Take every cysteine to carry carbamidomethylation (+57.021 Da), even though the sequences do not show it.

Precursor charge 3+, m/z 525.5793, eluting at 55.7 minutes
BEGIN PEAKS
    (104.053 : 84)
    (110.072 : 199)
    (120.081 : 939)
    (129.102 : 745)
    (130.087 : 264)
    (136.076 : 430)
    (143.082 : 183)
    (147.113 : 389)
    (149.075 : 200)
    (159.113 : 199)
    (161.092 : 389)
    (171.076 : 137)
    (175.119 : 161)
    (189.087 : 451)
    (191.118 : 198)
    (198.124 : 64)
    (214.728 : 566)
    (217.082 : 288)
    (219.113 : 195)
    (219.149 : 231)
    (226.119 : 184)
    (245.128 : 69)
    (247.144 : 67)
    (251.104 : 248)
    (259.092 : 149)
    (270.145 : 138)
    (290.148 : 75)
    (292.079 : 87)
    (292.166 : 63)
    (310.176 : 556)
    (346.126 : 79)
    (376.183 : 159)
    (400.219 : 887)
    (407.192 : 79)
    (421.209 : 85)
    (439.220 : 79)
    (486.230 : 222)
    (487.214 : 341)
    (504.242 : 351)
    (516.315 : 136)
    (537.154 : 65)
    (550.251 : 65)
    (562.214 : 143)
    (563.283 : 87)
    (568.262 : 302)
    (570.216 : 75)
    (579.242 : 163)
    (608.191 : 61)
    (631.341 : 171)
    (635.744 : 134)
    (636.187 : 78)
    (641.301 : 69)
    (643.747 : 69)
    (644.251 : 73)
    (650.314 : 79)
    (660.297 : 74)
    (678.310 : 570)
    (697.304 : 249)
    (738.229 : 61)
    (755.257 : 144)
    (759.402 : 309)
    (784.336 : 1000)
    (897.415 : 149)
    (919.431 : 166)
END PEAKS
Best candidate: DYKN[+0.9840]GVISEEEYK
Certainty: 0.90
PTMs: deamidation on N4
Molecular formula: C69H103N15O27
Calculated mass: 1573.7148 Da
Mass error: +0.8 ppm
Explained intensity: 48%
Bond coverage: 9 of 12
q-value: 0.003
Source protein: 5-methyltetrahydropteroyltriglutamate--homocysteine methyltransferase (metE, B9L8D5)
Location: 442-454
Residues the ladder does not order: D1-K3, N4-G5
Fragment matches: y1-H2O 129.102, y1-NH3 130.087, imm Y 136.076, y1 147.113, a2 251.104, y2-H2O 292.166, y2 310.176, int SEE 346.126, int KN[+0.9840]GV 400.219, b3 407.192, y3-H2O 421.209, y3 439.220, b9^2 504.242, y4-H2O 550.251, b5-NH3 562.214, y4 568.262, b5 579.242, a6 650.314, b6-H2O 660.297, b6 678.310, y5 697.304, y6 784.336, y7 897.415

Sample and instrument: The sample originates from Nautilia sp. PV-1. Recorded for this sample: strain: PV-1; material: cells; genome: NZ_CP026530. Cleaved with trypsin. Spectra from Q Exactive HF.